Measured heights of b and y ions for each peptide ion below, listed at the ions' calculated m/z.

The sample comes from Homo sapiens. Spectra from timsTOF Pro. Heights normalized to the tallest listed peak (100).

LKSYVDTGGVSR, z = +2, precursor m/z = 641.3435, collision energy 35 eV
329.218 (27) = b3
475.262 (27) = y5
576.310 (100) = y6
691.337 (89) = y7
790.405 (77) = y8
864.446 (44) = b8
953.469 (9) = y9
1040.501 (92) = y10
1168.596 (88) = y11

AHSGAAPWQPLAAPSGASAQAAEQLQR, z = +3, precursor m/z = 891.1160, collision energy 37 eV
416.262 (26) = y3
495.231 (35) = b6
502.241 (100) = b10++
594.301 (53) = b12++
629.820 (39) = b13++
673.363 (48) = y5
707.358 (72) = y14++
742.876 (72) = y15++
744.400 (73) = y6
750.373 (51) = b16++
778.363 (24) = b8
778.395 (37) = y16++
785.892 (42) = b17++
815.437 (7) = y7
883.463 (59) = y18++
906.422 (39) = b9
928.956 (52) = b20++
943.496 (79) = y8
947.492 (47) = y19++
1014.533 (14) = y9
1089.059 (41) = y21++
1101.565 (31) = y10
1116.558 (26) = b11
1128.543 (24) = b24++
1187.596 (12) = b12
1188.606 (31) = y24++
1232.122 (41) = y25++
1258.633 (36) = b13
1413.708 (44) = y14

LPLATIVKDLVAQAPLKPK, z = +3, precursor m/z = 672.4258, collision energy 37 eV
211.144 (79) = b2
395.265 (75) = b4
426.769 (68) = y8++
476.297 (73) = b9++
496.313 (14) = b5
582.397 (59) = y5
609.397 (24) = b6
653.434 (31) = y6
708.465 (32) = b7
781.493 (31) = y7
811.006 (7) = y15++
846.525 (31) = y16++
852.530 (34) = y8
886.556 (5) = b17++
903.067 (53) = y17++
935.082 (75) = b18++
951.587 (38) = b9
951.593 (100) = y18++
951.599 (39) = y9
1064.671 (71) = b10
1179.710 (21) = y11

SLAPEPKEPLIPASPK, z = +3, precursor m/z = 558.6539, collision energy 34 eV
244.166 (48) = y2
402.235 (52) = y4
475.253 (48) = b9++
499.287 (54) = y5
612.372 (100) = y6
737.419 (43) = y14++
822.508 (63) = y8
852.446 (68) = b8
951.551 (52) = y9
1079.646 (34) = y10
1176.699 (13) = y11

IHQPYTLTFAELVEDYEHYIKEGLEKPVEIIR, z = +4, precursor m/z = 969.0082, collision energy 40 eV
379.209 (95) = b3
577.351 (58) = y10++
586.809 (52) = b10++
639.325 (49) = b5
651.330 (100) = b11++
740.373 (48) = b6
853.457 (55) = b7
854.546 (59) = y7
879.441 (68) = b15++
1116.089 (31) = y18++
1230.145 (41) = y20++
1282.737 (27) = y11
1286.687 (82) = y21++

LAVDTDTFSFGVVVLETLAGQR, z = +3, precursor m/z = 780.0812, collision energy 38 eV
360.199 (52) = y3
399.224 (38) = b4
431.236 (100) = y4
444.251 (76) = y8++
544.320 (83) = y5
615.298 (47) = b6
645.368 (87) = y6
716.346 (28) = b7
774.410 (87) = y7
863.415 (48) = b8
887.495 (77) = y8
986.563 (66) = y9
1085.631 (39) = y10
1154.536 (33) = b11
1241.721 (34) = y12
1253.605 (38) = b12
1451.742 (32) = b14